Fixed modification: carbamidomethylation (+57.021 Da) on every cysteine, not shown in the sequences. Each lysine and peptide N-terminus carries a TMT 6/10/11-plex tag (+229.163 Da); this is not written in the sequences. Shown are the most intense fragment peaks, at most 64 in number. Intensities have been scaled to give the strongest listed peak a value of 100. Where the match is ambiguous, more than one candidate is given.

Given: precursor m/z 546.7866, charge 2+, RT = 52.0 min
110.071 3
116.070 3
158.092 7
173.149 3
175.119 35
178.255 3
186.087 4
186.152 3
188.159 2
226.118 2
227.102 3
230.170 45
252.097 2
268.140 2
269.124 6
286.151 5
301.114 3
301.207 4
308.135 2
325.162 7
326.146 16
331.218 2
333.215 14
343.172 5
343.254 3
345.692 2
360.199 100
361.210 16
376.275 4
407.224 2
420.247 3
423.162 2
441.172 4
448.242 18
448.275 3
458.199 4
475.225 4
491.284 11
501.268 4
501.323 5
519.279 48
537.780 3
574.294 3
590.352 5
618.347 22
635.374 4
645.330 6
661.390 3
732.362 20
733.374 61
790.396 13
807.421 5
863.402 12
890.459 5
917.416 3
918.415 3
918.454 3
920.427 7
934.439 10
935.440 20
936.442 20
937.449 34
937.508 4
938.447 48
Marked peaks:
m/z 158.092: y1-NH3
m/z 175.119: y1
m/z 186.087: int(GQ)
m/z 230.170: cleaved tag
m/z 286.151: y2-NH3
m/z 301.114: int(DGQ)
m/z 333.215: a1
m/z 343.172: y3-NH3
m/z 360.199: y3
m/z 361.210: b1
m/z 420.247: a2
m/z 448.242: b2
m/z 458.199: y4-NH3
m/z 475.225: y4
m/z 491.284: a3
m/z 501.268: b3-H2O
m/z 519.279: b3
m/z 537.780: prec-H2O 2+
m/z 574.294: y5
m/z 590.352: a4
m/z 618.347: b4
m/z 645.330: y6
m/z 732.362: y7
m/z 733.374: b5
m/z 790.396: b6
m/z 890.459: a7
m/z 918.454: b7
Ranking: {"MSAVDGQR": 0.99}
Elemental formula: C41[13C]4H78N13[15N]O15S
Precursor error: -0.9 ppm
Intensity explained: 64%
Cleavages seen: 7 of 7
Protein match: DNA mismatch repair protein Msh2 (MSH2, P43246)
Species: Homo sapiens
Observed mass: 1091.559 Da
Order taken from the database: none

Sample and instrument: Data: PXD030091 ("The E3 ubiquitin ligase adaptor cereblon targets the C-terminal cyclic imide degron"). The study covers Homo sapiens and Bos taurus. Experimental condition: strain: MM.1S; material: cells. Enzymatic digestion was performed using trypsin. Mass spectrometer Orbitrap Fusion Lumos, fragmentation HCD.